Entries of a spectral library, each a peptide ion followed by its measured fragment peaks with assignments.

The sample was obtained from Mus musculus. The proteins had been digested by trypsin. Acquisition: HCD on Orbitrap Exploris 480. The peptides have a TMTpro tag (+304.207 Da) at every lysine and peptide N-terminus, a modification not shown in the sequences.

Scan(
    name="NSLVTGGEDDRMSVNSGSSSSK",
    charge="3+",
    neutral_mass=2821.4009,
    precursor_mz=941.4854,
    mz_values=[226.609, 892.992, 1332.150, 1331.652, 619.379, 305.216, 230.172, 451.323, 823.415, 1726.899, 765.902, 718.447, 419.259, 883.988, 506.293, 1323.637, 819.494, 1722.890, 936.141, 1203.092, 1331.156, 226.616, 766.868, 1053.498, 1485.694, 1297.642, 1721.892, 1322.148, 795.407, 1177.612, 233.182, 874.980, 1725.906, 538.356, 933.011, 232.179, 1623.843, 1062.581, 1296.126, 1292.638, 1002.975, 1317.140, 724.873, 943.506, 1196.068, 814.909, 1103.036, 2516.192, 758.885, 803.909, 868.981, 625.390, 388.290, 1260.116, 1288.626, 2787.333, 1488.696, 175.120, 857.479, 1608.831, 591.384, 781.402, 626.838, 920.004],
    intensity_values=[100, 88, 82, 44, 38, 37, 36, 36, 34, 33, 33, 32, 32, 28, 27, 26, 25, 25, 24, 23, 22, 20, 19, 18, 18, 17, 17, 17, 17, 16, 15, 15, 15, 14, 14, 13, 11, 11, 11, 11, 10, 10, 10, 10, 10, 10, 10, 10, 9, 9, 9, 9, 9, 9, 9, 9, 8, 8, 8, 8, 8, 8, 8, 8],
    ion=["", "", "", "", "b3", "whole tag", "", "y1", "y13(2+)", "", "y12(2+)", "b4", "b1", "", "b2", "", "b5", "", "", "", "", "", "", "", "", "", "", "", "", "b9", "", "", "", "y2", "", "", "", "b8", "", "b10", "", "", "b11(2+)", "y7", "", "y13-NH3(2+)", "", "", "", "", "", "y3", "", "", "", "", "", "", "", "", "a3", "", "", ""]
)
Confidence in the match: confident

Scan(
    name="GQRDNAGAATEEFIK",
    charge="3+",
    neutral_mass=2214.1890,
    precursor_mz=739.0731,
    mz_values=[661.389, 451.323, 752.875, 1030.548, 379.725, 933.470, 226.611, 1030.048, 564.408, 232.142, 832.421, 1069.633, 688.352, 533.329, 1027.544, 428.252, 230.172, 826.410, 486.794, 972.580, 535.320, 1166.687, 331.198, 711.478, 584.349, 1024.576, 583.848, 631.414, 1121.629, 120.082, 1027.045, 632.373, 503.355, 438.267, 1737.902, 1263.739, 840.521, 573.308, 927.521, 875.526, 305.216, 175.120, 1504.742, 623.831, 1021.539, 464.277, 761.384, 725.407, 1736.902, 913.532, 758.443, 1904.972, 1902.965, 381.217, 1019.534, 1218.676, 404.286, 195.114, 730.483, 1890.942, 643.378, 1487.683, 537.788, 167.119],
    intensity_values=[100, 44, 34, 33, 32, 26, 23, 20, 20, 18, 17, 17, 16, 16, 15, 14, 14, 14, 14, 13, 13, 13, 12, 12, 12, 11, 11, 11, 10, 10, 10, 10, 10, 9, 9, 9, 9, 9, 9, 9, 9, 8, 8, 8, 8, 8, 8, 8, 8, 8, 8, 7, 7, 7, 7, 7, 7, 7, 7, 6, 6, 6, 6, 6],
    ion=["", "y1", "b12(2+)", "", "", "", "", "", "y2", "", "", "", "b11(2+)", "", "", "", "", "b13(2+)", "", "", "", "", "", "y3", "", "", "", "", "", "immonium F", "", "", "", "", "", "", "y4", "b9(2+)", "", "", "whole tag", "", "b12", "b10(2+)", "", "", "", "", "", "", "", "", "", "b4(2+)", "", "", "", "", "", "", "", "", "b8(2+)", ""]
)
Confidence in the match: confident